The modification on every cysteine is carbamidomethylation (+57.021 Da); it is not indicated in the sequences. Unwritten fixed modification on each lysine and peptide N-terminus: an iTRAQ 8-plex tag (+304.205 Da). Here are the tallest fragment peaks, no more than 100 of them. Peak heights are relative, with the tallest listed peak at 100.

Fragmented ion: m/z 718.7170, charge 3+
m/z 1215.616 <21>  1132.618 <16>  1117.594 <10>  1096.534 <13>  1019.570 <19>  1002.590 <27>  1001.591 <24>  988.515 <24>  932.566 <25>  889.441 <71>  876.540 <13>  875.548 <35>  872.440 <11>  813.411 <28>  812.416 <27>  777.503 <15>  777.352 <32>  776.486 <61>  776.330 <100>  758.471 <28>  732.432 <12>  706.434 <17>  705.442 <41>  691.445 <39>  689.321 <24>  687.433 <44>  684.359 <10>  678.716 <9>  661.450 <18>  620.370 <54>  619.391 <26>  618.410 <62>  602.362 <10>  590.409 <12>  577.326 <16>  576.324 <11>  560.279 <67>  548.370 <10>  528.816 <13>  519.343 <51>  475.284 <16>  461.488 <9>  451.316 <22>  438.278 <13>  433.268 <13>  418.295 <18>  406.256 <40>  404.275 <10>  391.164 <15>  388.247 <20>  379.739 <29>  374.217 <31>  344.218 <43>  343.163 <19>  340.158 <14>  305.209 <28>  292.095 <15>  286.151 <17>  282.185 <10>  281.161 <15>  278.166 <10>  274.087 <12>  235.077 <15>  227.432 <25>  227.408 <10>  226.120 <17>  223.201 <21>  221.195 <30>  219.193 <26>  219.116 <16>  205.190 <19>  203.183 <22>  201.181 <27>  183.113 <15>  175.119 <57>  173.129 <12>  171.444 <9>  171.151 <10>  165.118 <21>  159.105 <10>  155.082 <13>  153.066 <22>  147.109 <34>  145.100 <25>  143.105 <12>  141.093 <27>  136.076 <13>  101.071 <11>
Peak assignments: {"175.119": "y1 +R", "374.217": "y3 +AQ", "560.279": "y5 +GE", "689.321": "y6 +E", "889.441": "y8 +LS", "988.515": "y9 +V", "406.256": "b1 +T", "519.343": "b2 +L", "618.410": "b3 +V", "705.442": "b4 +S", "776.486": "b5 +A", "875.548": "b6 +V", "932.566": "b7 +G", "286.151": "y2-NH3", "687.433": "b4-H2O", "758.471": "b5-H2O", "1001.591": "b8-H2O", "590.409": "a3", "274.087": "int. GSM[Oxidation]-H2O", "292.095": "int. GSM[Oxidation]", "391.164": "int. VGSM[Oxidation]", "101.071": "imm Q", "1002.590": "b8-H2O isotope"}
Proposed sequence: TLVSAVGSM[Oxidation]VLSEGEAQR (0.99)
PTMs: oxidation on M9
Precursor mass error: -0.6 ppm
Bonds covered: 13 of 17
Species: Capra hircus
Residues the ladder does not order: S8-M9, L11-S12, G14-E15, A16-Q17

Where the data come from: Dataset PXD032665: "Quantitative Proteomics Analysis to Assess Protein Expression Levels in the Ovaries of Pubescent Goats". Origin (species): Capra hircus. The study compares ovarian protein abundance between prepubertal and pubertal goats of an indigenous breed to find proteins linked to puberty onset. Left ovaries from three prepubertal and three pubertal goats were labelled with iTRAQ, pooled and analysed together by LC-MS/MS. Experimental condition: strain: Anhui white goat; material: ovary; itraq mix: prepubertal and pubertal ovaries. Peptides were produced with trypsin as the protease. MS instrument: Q Exactive HF.